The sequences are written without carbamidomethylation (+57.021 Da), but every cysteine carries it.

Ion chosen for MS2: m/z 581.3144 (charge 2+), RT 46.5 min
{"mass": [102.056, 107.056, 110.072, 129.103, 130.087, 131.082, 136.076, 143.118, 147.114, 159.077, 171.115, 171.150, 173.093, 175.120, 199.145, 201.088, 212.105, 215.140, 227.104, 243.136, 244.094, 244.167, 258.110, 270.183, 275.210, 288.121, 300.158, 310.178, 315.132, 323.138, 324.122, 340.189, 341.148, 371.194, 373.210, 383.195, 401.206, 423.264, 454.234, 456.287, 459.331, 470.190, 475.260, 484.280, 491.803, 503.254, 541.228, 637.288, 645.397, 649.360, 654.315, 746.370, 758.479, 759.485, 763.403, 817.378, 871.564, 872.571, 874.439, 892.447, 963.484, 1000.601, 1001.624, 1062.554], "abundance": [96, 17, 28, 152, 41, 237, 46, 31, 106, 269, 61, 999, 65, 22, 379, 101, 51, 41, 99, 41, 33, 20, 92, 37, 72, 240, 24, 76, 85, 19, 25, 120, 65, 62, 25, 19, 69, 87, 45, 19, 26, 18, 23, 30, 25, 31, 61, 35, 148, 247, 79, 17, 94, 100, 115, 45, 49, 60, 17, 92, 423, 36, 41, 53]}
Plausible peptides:
1) VVAENPELYK 99%
PTMs: none; Elemental formula: C53H84N12O17; Mass error: +5.6 ppm; Matched intensity: 65%; Backbone bonds with an ion: 8 of 9; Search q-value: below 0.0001; Protein match: Uncharacterized protein (CAALFM_C400230WA, A0A1D8PKZ4); Position in protein: 121-130; Order not shown by the fragments: P6-E7
Annotated peaks:
ion	m/z
Imm-E	102.056
y1-H2O	129.103
y1-NH3	130.087
Imm-Y	136.076
VA-CO internal	143.118
y1	147.114
VA internal	171.115
a2	171.150
AE-CO internal	173.093
b2	199.145
AE internal	201.088
NP internal	212.105
EL-CO internal	215.140
PE internal	227.104
EL internal	243.136
EN internal	244.094
b3	270.183
VAE internal	300.158
y2	310.178
AEN internal	315.132
ENP-H2O internal	323.138
PEL internal	340.189
ENP internal	341.148
y3	423.264
NPEL internal	454.234
ENPE internal	470.190
PELY internal	503.254
y5	649.360
y6-NH3	746.370
y6	763.403
y7-H2O	874.439
y7	892.447
y8	963.484
y9	1062.554

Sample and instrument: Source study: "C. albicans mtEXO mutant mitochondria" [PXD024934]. Organism: Candida albicans. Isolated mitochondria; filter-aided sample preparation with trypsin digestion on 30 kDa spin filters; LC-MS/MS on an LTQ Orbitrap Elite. Sample details: material: isolated mitochondria; extract: FASP trypsin digest. Peptides were generated by digestion with trypsin. Acquisition: HCD on LTQ Orbitrap Elite.